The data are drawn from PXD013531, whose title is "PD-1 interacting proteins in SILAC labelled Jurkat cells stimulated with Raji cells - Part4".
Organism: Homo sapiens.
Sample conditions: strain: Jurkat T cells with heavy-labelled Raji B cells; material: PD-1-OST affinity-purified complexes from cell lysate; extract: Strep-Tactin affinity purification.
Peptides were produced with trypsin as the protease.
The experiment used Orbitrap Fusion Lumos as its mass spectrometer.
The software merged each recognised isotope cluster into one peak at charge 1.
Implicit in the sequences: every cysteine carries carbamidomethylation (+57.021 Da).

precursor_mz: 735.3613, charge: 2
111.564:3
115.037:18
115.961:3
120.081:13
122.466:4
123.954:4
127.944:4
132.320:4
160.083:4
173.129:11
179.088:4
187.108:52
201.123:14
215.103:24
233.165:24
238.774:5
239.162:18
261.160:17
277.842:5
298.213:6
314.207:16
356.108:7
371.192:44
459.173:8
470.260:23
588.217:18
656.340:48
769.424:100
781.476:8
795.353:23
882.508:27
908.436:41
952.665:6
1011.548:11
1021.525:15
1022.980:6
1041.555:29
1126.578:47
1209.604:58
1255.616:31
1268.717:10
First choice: DVEDEILWVGER(+10)
ID confidence: near certain, 99%
Modifications: a heavy SILAC label on R12; Molecular formula: C58[13C]6H98N12[15N]4O23; Precursor error: +0.5 ppm; Matched intensity: 53%; Protein: Spectrin beta chain, non-erythrocytic 1 (SPTBN1, Q01082); Observed mass: 1468.708 Da; Residues whose order the peaks leave open: D1-V2, G10-R12
Peak assignments: 371.192: y_3, 470.260: y_4, 656.340: y_5, 769.424: y_6, 882.508: y_7, 1011.548: y_8, 1126.578: y_9, 1255.616: y_10, 215.103: b_2, 459.173: b_4, 588.217: b_5, 187.108: a_2